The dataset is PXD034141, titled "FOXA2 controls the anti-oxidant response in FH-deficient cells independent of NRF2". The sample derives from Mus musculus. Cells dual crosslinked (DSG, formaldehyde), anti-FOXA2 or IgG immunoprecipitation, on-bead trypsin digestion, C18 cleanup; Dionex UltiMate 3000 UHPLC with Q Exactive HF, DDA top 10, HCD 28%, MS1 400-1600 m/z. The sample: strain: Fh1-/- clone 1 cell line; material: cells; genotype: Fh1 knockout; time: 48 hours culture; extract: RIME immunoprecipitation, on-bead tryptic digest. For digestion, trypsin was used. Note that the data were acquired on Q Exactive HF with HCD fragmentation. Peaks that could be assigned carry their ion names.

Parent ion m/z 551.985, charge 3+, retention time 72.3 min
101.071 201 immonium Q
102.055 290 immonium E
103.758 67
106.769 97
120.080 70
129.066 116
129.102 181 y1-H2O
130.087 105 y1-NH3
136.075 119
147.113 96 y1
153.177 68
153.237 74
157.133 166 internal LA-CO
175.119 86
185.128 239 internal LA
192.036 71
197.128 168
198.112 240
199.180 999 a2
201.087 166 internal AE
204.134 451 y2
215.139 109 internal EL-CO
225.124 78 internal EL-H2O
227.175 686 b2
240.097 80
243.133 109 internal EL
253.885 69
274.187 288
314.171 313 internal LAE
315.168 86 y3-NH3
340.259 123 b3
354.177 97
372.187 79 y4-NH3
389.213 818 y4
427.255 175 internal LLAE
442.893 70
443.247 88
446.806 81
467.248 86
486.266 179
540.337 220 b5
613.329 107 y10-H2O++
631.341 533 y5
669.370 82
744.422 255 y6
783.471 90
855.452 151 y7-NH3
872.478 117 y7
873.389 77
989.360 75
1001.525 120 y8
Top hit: ILLAELEQLK[Glutaryl]GQGK
Certainty: probable, 90%
Modifications: glutarylation on K10
Elemental formula: C74H128N18O24
Calculated mass: 1652.9349 Da
Backbone bonds with an ion: 10 of 13
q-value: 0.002
Organism: Mus musculus
Order not fixed by the main ion series: A4-E5, G11-Q12